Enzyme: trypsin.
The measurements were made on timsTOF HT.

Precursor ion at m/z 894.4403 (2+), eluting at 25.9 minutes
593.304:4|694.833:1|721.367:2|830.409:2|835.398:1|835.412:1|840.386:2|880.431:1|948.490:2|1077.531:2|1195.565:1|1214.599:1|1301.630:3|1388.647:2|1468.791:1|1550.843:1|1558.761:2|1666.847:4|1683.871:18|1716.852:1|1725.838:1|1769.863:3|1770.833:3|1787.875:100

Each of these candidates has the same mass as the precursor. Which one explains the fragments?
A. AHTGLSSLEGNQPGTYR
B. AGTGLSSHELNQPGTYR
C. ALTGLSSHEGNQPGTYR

B; AGTGLSSHELNQPGTYR.

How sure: 99%
Assigned peaks: prec 1787.88, y5 593.30, y11 1301.63, b9 840.39, y9 1077.53, y12 1388.65, y6 721.37, y14 1558.76, y15 2+ 830.41, y8 948.49, y16 1716.85, y12 2+ 694.83, y7 835.41, b12 1195.57, y10 1214.60